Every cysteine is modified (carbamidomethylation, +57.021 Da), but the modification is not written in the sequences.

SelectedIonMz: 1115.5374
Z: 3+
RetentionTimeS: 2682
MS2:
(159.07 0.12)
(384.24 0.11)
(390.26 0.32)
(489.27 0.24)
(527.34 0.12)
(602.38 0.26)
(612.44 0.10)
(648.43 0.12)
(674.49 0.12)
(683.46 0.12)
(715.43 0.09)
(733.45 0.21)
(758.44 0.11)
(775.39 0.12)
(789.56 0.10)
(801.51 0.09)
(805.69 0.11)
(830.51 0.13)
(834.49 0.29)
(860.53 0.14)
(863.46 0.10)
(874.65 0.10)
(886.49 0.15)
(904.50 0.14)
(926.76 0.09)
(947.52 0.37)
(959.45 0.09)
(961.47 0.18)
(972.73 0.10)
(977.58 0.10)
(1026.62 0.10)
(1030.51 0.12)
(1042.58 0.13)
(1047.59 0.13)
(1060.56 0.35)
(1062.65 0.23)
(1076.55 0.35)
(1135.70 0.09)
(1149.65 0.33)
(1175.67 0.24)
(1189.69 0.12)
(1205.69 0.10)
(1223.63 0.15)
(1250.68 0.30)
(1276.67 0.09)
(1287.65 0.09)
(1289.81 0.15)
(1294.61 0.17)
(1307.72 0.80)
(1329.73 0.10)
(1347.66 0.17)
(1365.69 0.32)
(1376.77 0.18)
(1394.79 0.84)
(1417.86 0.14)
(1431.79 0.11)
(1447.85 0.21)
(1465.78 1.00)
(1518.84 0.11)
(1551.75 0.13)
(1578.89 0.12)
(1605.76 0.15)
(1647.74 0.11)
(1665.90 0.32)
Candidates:
* IDQTSSSGGAGVYAAWQSIASGTSDLTMLVGGEK (99%)
Elemental formula: C142H226N38O53S
Calculated mass: 3343.5878 Da
Error: +0.8 ppm
Explained intensity: 68%
Cleavages seen: 21 of 33
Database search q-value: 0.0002
Measured neutral mass: 3343.590 Da
Interpreted peaks:
- 159.07: Imm-W
- 390.26: y4
- 489.27: y5
- 527.34: b5-H2O
- 602.38: y6
- 715.43: y7-H2O
- 733.45: y7
- 758.44: b8-H2O
- 834.49: y8
- 886.49: b10-H2O
- 904.50: b10
- 947.52: y9
- 961.47: b11
- 1042.58: b12-H2O
- 1060.56: b12
- 1062.65: y10
- 1149.65: y11
- 1205.69: b13-H2O
- 1223.63: b13
- 1250.68: y12
- 1294.61: b14
- 1307.72: y13
- 1347.66: b15-H2O
- 1365.69: b15
- 1376.77: y14-H2O
- 1394.79: y14
- 1447.85: y15-H2O
- 1465.78: y15
- 1551.75: b16
- 1578.89: y16
- 1665.90: y17

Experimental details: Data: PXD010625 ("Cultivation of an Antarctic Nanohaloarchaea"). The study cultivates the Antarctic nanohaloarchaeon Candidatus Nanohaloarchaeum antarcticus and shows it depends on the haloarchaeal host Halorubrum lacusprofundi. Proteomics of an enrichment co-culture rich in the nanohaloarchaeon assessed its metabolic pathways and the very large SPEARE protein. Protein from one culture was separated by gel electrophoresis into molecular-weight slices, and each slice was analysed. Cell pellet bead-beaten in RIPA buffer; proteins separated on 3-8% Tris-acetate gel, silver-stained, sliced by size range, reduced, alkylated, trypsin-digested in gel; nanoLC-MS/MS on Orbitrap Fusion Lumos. Sample conditions: run type: fraction series; organism: Candidatus Nanohaloarchaeum antarcticus with Halorubrum lacusprofundi (enrichment co-culture); material: cells (whole cell protein extract); extract: SDS-PAGE gel slice, in-gel trypsin digest; fraction: gel slice 52-95 kDa. Protein cleavage by trypsin. Acquisition was done on Orbitrap Fusion Lumos. The fragment scans are low resolution (about ±0.5 m/z).